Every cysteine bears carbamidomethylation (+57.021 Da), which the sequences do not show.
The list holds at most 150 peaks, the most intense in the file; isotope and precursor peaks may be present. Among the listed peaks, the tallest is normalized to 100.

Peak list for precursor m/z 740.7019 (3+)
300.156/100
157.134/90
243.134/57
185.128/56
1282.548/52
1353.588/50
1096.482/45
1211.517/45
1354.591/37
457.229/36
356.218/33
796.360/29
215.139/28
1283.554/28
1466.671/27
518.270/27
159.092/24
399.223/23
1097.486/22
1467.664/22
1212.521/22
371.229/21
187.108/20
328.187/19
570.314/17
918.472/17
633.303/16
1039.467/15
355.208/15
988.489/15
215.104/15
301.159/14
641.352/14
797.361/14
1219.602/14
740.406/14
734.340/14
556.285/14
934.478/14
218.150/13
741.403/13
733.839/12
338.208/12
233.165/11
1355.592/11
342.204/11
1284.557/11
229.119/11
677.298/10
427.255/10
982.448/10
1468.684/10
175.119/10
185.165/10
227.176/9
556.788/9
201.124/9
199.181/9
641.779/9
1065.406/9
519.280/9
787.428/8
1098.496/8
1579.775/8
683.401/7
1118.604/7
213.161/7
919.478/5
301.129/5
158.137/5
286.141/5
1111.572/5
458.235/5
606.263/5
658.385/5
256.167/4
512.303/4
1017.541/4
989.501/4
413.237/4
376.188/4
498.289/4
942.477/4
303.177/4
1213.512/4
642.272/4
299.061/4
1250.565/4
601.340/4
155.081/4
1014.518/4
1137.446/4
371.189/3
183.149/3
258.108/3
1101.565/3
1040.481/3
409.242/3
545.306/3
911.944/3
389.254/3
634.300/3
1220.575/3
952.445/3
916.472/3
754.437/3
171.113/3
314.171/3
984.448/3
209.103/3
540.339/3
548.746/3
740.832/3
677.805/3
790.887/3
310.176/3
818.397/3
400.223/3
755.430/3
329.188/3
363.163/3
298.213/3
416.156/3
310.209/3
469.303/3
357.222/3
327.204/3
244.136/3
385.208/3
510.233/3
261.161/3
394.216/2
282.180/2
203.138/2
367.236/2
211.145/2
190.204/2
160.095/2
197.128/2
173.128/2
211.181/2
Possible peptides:
* ALDVIEILAADGGWYDYHAK | 99%
PTMs: none
Molecular formula: C103H150N24O31
Calculated mass: 2219.0899 Da
Mass error: -2.7 ppm
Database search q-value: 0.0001
Source protein: D-alanine--D-alanine ligase (ddl, A0A3G8M4P1)
Ion assignments: b3 (300.156), a2 (157.134), int IE (243.134), b2 (185.128), y11 (1282.548), y12 (1353.588), y9 (1096.482), y10 (1211.517), y12 iso1 (1354.591), int DVIE (457.229), int IEI (356.218), y6 (796.360), int IE-28 (215.139), y11 iso1 (1283.554), y13 (1466.671), y4 (518.270), immonium W (159.092), b4 (399.223), y9 iso1 (1097.486), y13 iso1 (1467.664), y10 iso1 (1212.521), a4 (371.229), int DV-28 (187.108), int LDV (328.187), y5 (633.303), y8 (1039.467), y3 (355.208), int DV (215.104), b3 iso1 (301.159), b6 (641.352), y6 iso1 (797.361), y13^2 iso1 (734.340), y2 (218.150), y13^2 (733.839), int IEI-18 (338.208), y12 iso2 (1355.592), int VIE (342.204), y11 iso2 (1284.557), int LD (229.119), y12^2 (677.298), int EILA (427.255), y7 (982.448), int VI-28 (185.165), int IL (227.176), y2-17 (201.124), int IL-28 (199.181), y11^2 (641.779), y9 iso2 (1098.496), y14 (1579.775), int VI (213.161), int YH (301.129), a2 iso1 (158.137), int DVIE iso1 (458.235), y10^2 (606.263), int LAA (256.167), b5 (512.303), int AAD (258.108), b7 (754.437), int HA (209.103), y9^2 (548.746), y12^2 iso1 (677.805), b4 iso1 (400.223), int LDV iso1 (329.188), int ILA (298.213), int DYH (416.156), int IEIL (469.303), int IEI iso1 (357.222), int IE iso1 (244.136), immonium W iso1 (160.095)

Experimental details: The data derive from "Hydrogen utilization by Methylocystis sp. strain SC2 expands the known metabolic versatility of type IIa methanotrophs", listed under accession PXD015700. Sample source (organism): Methylocystis hydrogenophila. Conditions of this sample: strain: SC2; material: cells. The peptides result from digestion with trypsin. Data acquired on Q Exactive.